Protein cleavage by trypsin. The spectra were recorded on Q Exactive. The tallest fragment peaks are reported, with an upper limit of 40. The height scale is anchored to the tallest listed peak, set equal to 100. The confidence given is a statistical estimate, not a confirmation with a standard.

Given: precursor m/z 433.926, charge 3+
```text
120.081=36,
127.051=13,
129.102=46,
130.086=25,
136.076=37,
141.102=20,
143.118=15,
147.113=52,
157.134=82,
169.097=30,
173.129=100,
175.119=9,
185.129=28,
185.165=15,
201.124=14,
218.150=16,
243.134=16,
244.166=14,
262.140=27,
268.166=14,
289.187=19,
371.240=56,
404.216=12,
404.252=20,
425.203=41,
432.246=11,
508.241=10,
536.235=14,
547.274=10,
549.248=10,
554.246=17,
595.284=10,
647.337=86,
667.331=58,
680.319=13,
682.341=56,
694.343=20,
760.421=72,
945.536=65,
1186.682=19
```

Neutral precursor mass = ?
A neutral mass of 1298.756 Da follows from (m/z − 1.00728) × 3.

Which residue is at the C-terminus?
K = lysine.

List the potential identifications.
LAAVK[Carbamidomethyl]IGSVDAAK - highly likely

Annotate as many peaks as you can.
{"y7": 647.337, "a2": 157.134, "y8": 760.421, "y9": 945.536, "y1": 147.113, "y1-H2O": 129.102, "b2": 185.129, "y1-NH3": 130.086, "y3": 289.187, "y12": 1186.682, "y2": 218.150, "y2-NH3": 201.124, "y4": 404.216}

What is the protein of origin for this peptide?
Desulfoferrodoxin (dfx, A0A0B7GX85, Treponema phagedenis), residues 35 to 47.